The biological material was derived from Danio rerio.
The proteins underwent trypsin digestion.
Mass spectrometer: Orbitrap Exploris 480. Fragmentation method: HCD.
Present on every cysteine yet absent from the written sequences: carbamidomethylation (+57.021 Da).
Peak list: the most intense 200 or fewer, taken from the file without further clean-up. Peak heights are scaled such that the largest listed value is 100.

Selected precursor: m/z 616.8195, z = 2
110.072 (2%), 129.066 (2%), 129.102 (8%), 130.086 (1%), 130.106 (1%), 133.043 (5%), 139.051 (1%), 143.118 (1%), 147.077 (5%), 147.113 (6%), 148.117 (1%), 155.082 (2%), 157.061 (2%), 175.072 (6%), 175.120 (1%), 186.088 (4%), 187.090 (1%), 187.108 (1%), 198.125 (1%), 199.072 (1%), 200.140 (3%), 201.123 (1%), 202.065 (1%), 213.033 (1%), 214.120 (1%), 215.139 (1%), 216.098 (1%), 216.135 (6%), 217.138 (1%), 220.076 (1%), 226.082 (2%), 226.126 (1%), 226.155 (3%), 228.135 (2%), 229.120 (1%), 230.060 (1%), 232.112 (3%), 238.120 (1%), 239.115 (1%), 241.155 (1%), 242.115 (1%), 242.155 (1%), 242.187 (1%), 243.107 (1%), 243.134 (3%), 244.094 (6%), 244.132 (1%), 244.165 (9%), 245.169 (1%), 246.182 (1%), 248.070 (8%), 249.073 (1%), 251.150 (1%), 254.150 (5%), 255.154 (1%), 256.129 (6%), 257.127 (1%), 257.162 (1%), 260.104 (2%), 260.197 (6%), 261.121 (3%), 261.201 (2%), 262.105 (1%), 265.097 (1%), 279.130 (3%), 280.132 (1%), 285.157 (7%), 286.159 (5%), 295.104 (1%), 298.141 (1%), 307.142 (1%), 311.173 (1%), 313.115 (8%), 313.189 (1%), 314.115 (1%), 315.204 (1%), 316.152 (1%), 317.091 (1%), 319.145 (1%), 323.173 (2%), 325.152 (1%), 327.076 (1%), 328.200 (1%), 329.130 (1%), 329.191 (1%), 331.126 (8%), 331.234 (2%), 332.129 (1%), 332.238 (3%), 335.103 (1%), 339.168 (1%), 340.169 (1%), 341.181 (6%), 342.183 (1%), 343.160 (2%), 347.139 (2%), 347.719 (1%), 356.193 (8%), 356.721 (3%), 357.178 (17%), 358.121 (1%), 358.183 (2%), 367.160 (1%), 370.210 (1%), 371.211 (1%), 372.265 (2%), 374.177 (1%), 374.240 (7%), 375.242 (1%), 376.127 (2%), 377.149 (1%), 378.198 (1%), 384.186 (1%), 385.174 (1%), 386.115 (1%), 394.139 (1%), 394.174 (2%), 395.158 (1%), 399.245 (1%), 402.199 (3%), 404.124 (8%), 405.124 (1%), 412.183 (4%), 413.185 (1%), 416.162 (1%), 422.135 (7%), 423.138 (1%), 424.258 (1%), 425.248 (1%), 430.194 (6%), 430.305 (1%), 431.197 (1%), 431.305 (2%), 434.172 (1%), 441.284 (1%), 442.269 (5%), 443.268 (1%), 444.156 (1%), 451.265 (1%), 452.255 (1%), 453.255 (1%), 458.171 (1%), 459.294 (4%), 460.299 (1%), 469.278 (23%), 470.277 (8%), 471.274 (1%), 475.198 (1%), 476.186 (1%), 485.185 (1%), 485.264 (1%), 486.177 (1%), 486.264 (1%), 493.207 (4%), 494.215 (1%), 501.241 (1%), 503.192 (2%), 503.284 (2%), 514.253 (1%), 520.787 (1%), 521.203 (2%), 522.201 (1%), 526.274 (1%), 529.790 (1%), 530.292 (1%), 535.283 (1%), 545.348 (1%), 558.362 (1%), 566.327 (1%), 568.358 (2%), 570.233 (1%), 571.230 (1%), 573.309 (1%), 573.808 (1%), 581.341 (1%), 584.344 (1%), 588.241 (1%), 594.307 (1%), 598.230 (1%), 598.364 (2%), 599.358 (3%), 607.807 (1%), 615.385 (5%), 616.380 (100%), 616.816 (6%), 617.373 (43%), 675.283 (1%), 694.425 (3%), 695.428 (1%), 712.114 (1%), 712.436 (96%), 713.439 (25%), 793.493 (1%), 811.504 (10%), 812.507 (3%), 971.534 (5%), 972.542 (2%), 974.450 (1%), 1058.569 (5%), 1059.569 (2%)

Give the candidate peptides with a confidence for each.
  SSSCVPGVSKPK: almost certain

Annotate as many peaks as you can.
129.10 [y1-H2O] | 130.09 [y1-NH3] | 130.11 [y1-H2O isotope] | 133.04 [imm(C(cam))] | 147.08 [a2] | 147.11 [y1] | 148.12 [y1 isotope] | 155.08 [int(PG)] | 157.06 [b2-H2O] | 175.07 [b2] | 187.11 [int(VS)] | 198.13 [int(SK-H2O)] | 216.14 [int(SK)] | 217.14 [int(SK) isotope] | 220.08 [int(SC-CO)] | 226.16 [y2-H2O] | 230.06 [int(SC-H2O)] | 232.11 [int(CV-CO)] | 244.09 [b3-H2O] | 244.13 [int(GVS)] | 244.17 [y2] | 245.17 [y2 isotope] | 248.07 [int(SC)] | 249.07 [int(SC) isotope] | 254.15 [int(VPG)] | 255.15 [int(VPG) isotope] | 260.10 [int(CV)] | 262.11 [b3] | 313.19 [int(SKP)] | 315.20 [int(VSK)] | 317.09 [int(SSC-H2O)] | 329.13 [int(SCV-H2O)] | 335.10 [int(SSC)] | 341.18 [int(PGVS)] | 342.18 [int(PGVS) isotope] | 347.14 [int(SCV)] | 347.72 [y7-H2O++] | 356.72 [y7++] | 372.27 [y3] | 394.14 [a4] | 404.12 [b4-H2O] | 405.12 [b4-H2O isotope] | 422.14 [b4] | 423.14 [b4 isotope] | 434.17 [int(SSCV)] | 441.28 [y4-H2O] | 442.27 [y4-NH3] | 443.27 [y4-NH3 isotope] | 459.29 [y4] | 460.30 [y4 isotope] | 469.28 [int(PGVSK)] | 470.28 [int(PGVSK) isotope] | 493.21 [a5] | 494.22 [a5 isotope] | 503.19 [b5-H2O] | 520.79 [y10-H2O++] | 521.20 [b5] | 529.79 [y10++] | 530.29 [y10++ isotope] | 558.36 [y5] | 566.33 [int(PGVSKP)] | 573.31 [y11++] | 573.81 [y11++ isotope] | 616.82 [p++] | 675.28 [b7] | 694.43 [y7-H2O] | 695.43 [y7-H2O isotope] | 712.44 [y7] | 713.44 [y7 isotope] | 793.49 [y8-H2O] | 811.50 [y8] | 812.51 [y8 isotope] | 971.53 [y9] | 972.54 [y9 isotope] | 1058.57 [y10] | 1059.57 [y10 isotope]

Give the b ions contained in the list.
b2, b3, b4, b5 and b7.

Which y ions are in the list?
y1, y2, y3, y4, y5, y7, y8, y9, y10 and y11.

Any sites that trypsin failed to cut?
The peptide contains none.